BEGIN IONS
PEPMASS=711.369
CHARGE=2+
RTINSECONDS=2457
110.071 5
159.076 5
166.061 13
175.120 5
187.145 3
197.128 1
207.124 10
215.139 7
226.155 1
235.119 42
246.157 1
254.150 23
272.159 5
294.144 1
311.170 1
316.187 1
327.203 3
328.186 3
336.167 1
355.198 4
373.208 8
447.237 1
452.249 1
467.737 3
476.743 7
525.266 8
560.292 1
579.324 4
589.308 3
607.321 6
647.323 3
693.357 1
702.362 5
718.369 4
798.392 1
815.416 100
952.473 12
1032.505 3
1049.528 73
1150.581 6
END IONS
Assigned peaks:
mz,ion
175.120,y1
246.157,y2
560.292,y4
647.323,y5
718.369,y6
815.416,y7
952.473,y8
476.743,y8^2+
1049.528,y9
525.266,y9^2+
1150.581,y10
159.076,b2
272.159,b3
373.208,b4
607.321,b6
798.392,y7-17
467.737,y8-18^2+
1032.505,y9-17
254.150,b3-18
355.198,b4-18
452.249,b5-18
589.308,b6-18
579.324,a6
702.362,precursor-18^2+
187.145,internal TL-28
197.128,internal TL-18
207.124,internal PH-28
215.139,internal TL
235.119,internal PH
316.187,internal TLT
336.167,internal TPH
110.071,imm H
Peptide: GTLTPHPASQWAR
Conf.: 0.99
Runners-up: none in contention
Elemental formula: C63H96N20O18 | Calculated mass: 1420.7211 Da

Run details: Sampled organism(s): Microbacterium sp. Sample conditions: strain: Viu2A. Digest: trypsin. The mass spectrometer was Q Exactive HF.